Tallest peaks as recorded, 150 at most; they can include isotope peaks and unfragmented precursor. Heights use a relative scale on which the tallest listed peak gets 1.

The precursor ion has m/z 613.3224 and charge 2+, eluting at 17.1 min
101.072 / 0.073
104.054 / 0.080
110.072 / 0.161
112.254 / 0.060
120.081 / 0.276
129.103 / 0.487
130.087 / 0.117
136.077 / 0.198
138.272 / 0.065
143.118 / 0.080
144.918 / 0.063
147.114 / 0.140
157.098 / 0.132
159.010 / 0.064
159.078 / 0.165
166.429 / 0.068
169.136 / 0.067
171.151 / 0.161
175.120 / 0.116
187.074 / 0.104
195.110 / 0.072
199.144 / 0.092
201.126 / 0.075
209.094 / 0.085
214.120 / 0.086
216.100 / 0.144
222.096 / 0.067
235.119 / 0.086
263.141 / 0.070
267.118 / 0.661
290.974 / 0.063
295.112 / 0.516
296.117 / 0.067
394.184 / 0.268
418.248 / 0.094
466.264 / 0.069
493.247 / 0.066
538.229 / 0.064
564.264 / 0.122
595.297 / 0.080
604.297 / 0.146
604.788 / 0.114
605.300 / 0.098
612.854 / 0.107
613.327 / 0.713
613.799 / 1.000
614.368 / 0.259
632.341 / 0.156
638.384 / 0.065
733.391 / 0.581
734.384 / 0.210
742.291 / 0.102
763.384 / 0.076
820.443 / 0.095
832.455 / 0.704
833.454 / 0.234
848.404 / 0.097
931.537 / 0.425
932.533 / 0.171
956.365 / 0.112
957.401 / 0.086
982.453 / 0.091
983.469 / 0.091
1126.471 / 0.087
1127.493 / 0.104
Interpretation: MYVVTVDRDK
Reliability: confident, 99%
Competing matches: nothing close
Elemental formula: C53H88N14O17S; Monoisotopic mass: 1224.6173 Da; Error: +10.6 ppm; Intensity explained: 47%
Marked peaks:
- Imm-M, 104.054
- y_1-H2O, 129.103
- y_1-NH3, 130.087
- Imm-Y, 136.077
- y_1, 147.114
- internal-VV-CO, 171.151
- internal-VV, 199.144
- internal-VT, 201.126
- internal-YV, 263.141
- a_2, 267.118
- b_2, 295.112
- b_2 13C, 296.117
- b_3, 394.184
- y_3, 418.248
- y_8 2+, 466.264
- b_4, 493.247
- y_5, 632.341
- y_6, 733.391
- y_7, 832.455
- y_7 13C, 833.454
- y_8, 931.537
- y_8 13C, 932.533

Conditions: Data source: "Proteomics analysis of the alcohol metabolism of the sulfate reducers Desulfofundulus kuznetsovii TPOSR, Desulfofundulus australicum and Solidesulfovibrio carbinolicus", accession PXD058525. Experimental condition: material: cells; genotype: wild type; treatment: electron donor: methanol; dose: 20 mM; medium: sulfate basal medium with cobalt and vitamin B12; time: mid-exponential phase. For digestion, trypsin was used. Instrument: Orbitrap Exploris 480 (fragmentation by HCD).